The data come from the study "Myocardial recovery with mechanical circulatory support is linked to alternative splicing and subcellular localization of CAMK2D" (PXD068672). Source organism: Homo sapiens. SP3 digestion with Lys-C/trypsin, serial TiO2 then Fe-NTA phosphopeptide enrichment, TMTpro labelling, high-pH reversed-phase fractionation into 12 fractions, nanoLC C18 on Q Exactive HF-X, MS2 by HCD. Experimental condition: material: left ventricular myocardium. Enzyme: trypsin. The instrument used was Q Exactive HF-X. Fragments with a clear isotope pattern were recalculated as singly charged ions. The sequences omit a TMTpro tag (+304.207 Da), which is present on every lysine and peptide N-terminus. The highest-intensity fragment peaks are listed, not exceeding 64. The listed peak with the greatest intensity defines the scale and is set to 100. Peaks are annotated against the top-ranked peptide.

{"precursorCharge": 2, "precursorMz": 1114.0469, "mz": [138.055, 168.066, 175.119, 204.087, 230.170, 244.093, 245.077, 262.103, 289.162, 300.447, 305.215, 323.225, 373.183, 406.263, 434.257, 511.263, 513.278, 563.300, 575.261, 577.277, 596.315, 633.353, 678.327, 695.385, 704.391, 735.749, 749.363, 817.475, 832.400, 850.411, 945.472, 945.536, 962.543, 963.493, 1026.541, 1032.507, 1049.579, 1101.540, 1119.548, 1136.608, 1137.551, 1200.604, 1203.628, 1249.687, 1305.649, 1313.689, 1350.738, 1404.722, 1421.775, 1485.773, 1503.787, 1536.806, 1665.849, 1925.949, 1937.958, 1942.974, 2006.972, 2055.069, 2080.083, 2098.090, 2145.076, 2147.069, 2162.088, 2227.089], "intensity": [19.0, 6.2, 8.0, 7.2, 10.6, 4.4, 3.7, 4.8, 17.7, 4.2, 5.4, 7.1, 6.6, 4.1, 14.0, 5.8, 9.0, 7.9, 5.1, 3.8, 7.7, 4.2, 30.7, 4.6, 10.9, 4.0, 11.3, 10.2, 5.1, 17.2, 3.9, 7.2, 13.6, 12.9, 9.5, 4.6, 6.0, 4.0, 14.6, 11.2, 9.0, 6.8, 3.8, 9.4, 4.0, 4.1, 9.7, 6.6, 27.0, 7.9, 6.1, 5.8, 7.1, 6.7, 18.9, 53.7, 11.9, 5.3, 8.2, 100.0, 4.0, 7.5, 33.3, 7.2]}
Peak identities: 175.119 y1, 577.277 y5, 434.257 b1, 563.300 b2, 678.327 b3, 749.363 b4, 850.411 b5, 963.493 b6, 1137.551 b8, 1305.649 b10, 1404.722 b11, 1503.787 b12, 513.278 y5-CH4SO, 1026.541 y10-CH4SO, 1200.604 y12-CH4SO, 1313.689 y13-CH4SO, 832.400 b5-H2O, 1119.548 b8-H2O, 1485.773 b12-H2O, 406.263 a1, 2227.089 prec, 305.215 whole tag
Peptide: EEDATLSSPAVVM[Oxidation]PTM[Oxidation]GR, probability 99%
Mods: oxidation on M13 and oxidation on M16; Elemental formula: C86[13C]7H156N22[15N]2O34S2; Error: -1.8 ppm; Share of listed intensity explained: 29%; Bond coverage: 12 of 17; Organism: Homo sapiens; Residues whose order the peaks leave open: P9-A10, P14-G17